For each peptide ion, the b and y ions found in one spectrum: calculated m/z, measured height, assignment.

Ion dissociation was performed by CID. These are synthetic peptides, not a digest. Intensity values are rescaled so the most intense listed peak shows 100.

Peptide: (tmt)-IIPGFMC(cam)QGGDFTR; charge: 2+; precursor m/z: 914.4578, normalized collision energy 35
(343.254, 30) (b(1))
(423.235, 13) (y(3))
(456.338, 39) (b(2))
(595.283, 1) (y(5))
(610.413, 2) (b(4))
(652.305, 4) (y(6))
(686.792, 9) (y(12)^2+)
(743.334, 5) (y(13)^2+)
(757.481, 4) (b(5))
(780.363, 2) (y(7))
(888.521, 4) (b(6))
(940.394, 5) (y(8))
(1048.552, 3) (b(7))
(1071.435, 6) (y(9))
(1176.611, 3) (b(8))
(1218.503, 3) (y(10))
(1233.632, 1) (b(9))
(1275.525, 6) (y(11))
(1372.577, 100) (y(12))
(1405.681, 12) (b(11))
(1485.661, 19) (y(13))
(1653.797, 2) (b(13))

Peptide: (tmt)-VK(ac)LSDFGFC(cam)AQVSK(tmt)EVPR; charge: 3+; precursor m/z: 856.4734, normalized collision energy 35
(272.172, 5) (y(2))
(329.239, 9) (b(1))
(350.234, 1) (b(4)^2+)
(371.240, 10) (y(3))
(429.274, 2) (y(5)^2+)
(472.790, 4) (y(6)^2+)
(481.281, 2) (b(6)^2+)
(499.344, 19) (b(2))
(500.283, 10) (y(4))
(509.792, 3) (b(7)^2+)
(522.324, 2) (y(7)^2+)
(586.353, 6) (y(8)^2+)
(612.428, 19) (b(3))
(621.872, 10) (y(9)^2+)
(663.342, 2) (b(9)^2+)
(698.860, 1) (b(10)^2+)
(699.460, 8) (b(4))
(701.887, 9) (y(10)^2+)
(762.890, 2) (b(11)^2+)
(775.422, 5) (y(11)^2+)
(803.932, 10) (y(12)^2+)
(812.424, 16) (b(12)^2+)
(814.487, 68) (b(5))
(877.466, 100) (y(13)^2+)
(934.980, 8) (y(14)^2+)
(944.573, 20) (y(6))
(961.556, 7) (b(6))
(978.496, 24) (y(15)^2+)
(1018.577, 15) (b(7))
(1034.569, 19) (b(14)^2+)
(1043.641, 11) (y(7))
(1099.090, 53) (b(15)^2+)
(1120.091, 26) (y(17)^2+)
(1148.624, 28) (b(16)^2+)
(1165.646, 12) (b(8))
(1171.700, 7) (y(8))
(1197.151, 13) (b(17)^2+)
(1242.737, 9) (y(9))
(1325.676, 3) (b(9))
(1396.713, 2) (b(10))
(1402.767, 3) (y(10))
(1524.772, 2) (b(11))
(1606.857, 1) (y(12))
(1623.840, 2) (b(12))
(1753.926, 2) (y(13))

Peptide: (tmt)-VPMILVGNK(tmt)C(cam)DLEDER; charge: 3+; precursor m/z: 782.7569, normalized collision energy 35
(304.162, 22) (y(2))
(329.239, 15) (b(1))
(419.188, 2) (y(3))
(557.332, 2) (b(3))
(661.315, 15) (y(5))
(670.416, 6) (b(4))
(704.340, 1) (y(9)^2+)
(705.949, 2) (b(9)^2+)
(732.851, 5) (y(10)^2+)
(838.927, 3) (y(12)^2+)
(843.478, 30) (b(11)^2+)
(882.568, 3) (b(6))
(895.469, 2) (y(13)^2+)
(900.020, 4) (b(12)^2+)
(936.373, 2) (y(7))
(960.990, 2) (y(14)^2+)
(964.541, 10) (b(13)^2+)
(1009.516, 87) (y(15)^2+)
(1022.055, 100) (b(14)^2+)
(1086.576, 11) (b(15)^2+)
(1464.695, 2) (y(10))

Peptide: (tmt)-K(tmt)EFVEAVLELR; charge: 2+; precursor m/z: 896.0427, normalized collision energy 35
(288.203, 29) (y(2))
(415.243, 1) (y(7)^2+)
(417.246, 4) (y(3))
(530.330, 7) (y(4))
(538.311, 1) (y(9)^2+)
(546.329, 42) (b(5)^2+)
(581.847, 98) (b(6)^2+)
(587.428, 36) (b(1))
(629.398, 10) (y(5))
(631.381, 98) (b(7)^2+)
(687.924, 41) (b(8)^2+)
(700.435, 86) (y(6))
(716.471, 41) (b(2))
(752.445, 100) (b(9)^2+)
(808.987, 26) (b(10)^2+)
(829.478, 25) (y(7))
(863.539, 65) (b(3))
(928.546, 12) (y(8))
(962.608, 24) (b(4))
(1075.615, 52) (y(9))
(1091.650, 76) (b(5))
(1162.687, 30) (b(6))
(1204.657, 45) (y(10))
(1261.756, 40) (b(7))
(1374.840, 24) (b(8))
(1503.882, 74) (b(9))
(1616.966, 25) (b(10))

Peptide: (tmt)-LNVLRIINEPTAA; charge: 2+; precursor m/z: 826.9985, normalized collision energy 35
(343.254, 6) (b(1))
(359.193, 11) (y(4))
(457.297, 7) (b(2))
(469.821, 2) (b(6)^2+)
(526.363, 4) (b(7)^2+)
(556.366, 9) (b(3))
(583.385, 21) (b(8)^2+)
(602.278, 1) (y(6))
(647.906, 87) (b(9)^2+)
(669.450, 8) (b(4))
(696.432, 24) (b(10)^2+)
(715.362, 2) (y(7))
(746.956, 57) (b(11)^2+)
(782.475, 100) (b(12)^2+)
(938.635, 7) (b(6))
(984.547, 6) (y(9))
(1051.719, 13) (b(7))
(1097.631, 9) (y(10))
(1165.762, 9) (b(8))
(1196.700, 4) (y(11))
(1294.804, 27) (b(9))
(1310.743, 13) (y(12))

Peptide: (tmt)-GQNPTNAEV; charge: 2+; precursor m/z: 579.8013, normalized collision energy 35
(247.129, 26) (y(2))
(287.192, 4) (b(1))
(318.166, 22) (y(3))
(415.250, 26) (b(2))
(432.209, 17) (y(4))
(529.293, 100) (b(3))
(533.257, 17) (y(5))
(630.309, 43) (y(6))
(727.394, 22) (b(5))
(744.352, 13) (y(7))
(841.437, 65) (b(6))
(912.474, 78) (b(7))
(1041.516, 9) (b(8))